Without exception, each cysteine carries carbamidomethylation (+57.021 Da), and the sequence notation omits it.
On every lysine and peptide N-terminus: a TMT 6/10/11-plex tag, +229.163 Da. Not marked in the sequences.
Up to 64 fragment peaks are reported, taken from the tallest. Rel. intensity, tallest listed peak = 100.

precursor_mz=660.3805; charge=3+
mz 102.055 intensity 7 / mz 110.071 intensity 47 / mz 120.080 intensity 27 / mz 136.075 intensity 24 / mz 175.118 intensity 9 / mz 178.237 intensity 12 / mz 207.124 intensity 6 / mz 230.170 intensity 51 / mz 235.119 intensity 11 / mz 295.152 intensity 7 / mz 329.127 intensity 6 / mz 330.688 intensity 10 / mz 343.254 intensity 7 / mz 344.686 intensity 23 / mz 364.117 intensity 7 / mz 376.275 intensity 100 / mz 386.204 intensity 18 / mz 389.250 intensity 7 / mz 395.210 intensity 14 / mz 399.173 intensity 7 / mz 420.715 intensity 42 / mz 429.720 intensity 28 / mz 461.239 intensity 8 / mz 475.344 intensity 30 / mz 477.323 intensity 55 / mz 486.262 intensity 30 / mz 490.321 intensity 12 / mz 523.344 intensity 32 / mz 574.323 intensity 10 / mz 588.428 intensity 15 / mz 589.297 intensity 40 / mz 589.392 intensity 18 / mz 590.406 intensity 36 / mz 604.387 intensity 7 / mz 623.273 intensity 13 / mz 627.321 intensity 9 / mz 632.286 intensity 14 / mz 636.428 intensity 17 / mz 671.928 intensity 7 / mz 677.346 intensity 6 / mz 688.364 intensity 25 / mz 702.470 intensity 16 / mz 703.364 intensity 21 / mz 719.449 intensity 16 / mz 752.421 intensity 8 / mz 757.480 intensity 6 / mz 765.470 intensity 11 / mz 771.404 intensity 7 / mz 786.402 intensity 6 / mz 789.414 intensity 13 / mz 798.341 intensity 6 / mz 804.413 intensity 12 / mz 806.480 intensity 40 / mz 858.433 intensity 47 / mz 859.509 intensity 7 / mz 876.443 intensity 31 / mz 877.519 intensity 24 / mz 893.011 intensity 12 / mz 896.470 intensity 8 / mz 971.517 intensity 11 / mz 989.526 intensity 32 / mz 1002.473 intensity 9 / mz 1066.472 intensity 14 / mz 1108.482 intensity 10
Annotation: 376.275 y(1) +K, 477.323 y(2) +T, 590.406 y(3) +L, 719.449 y(4) +E, 806.480 y(5) +S, 877.519 y(6) +A, 589.297 b(4), 688.364 b(5) +V, 789.414 b(6) +T, 876.443 b(7) +S, 989.526 b(8) +L, 859.509 y(6)-H2O, 771.404 b(6)-H2O, 858.433 b(7)-H2O, 971.517 b(8)-H2O, 102.055 imm E, 230.170 intact tag
Candidates, best first: {"AGCAVTSLLASELTK": "near certain"}
Modifications: only the fixed ones; Calculated mass: 1978.1175 Da; Precursor mass error: +1.1 ppm; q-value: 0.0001; Protein: Diaphanous related formin 1 (DIAPH1, A0ABI8AE15); Species: Felis catus; Measured neutral mass: 1978.120 Da; Residues the ladder does not order: A1-A4

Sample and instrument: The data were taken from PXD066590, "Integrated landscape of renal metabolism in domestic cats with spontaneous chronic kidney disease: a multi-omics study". This sample is of Felis catus origin. Experimental condition: material: kidney medulla. Protease for the digest: trypsin. Mass spectrometer: Orbitrap Fusion Lumos.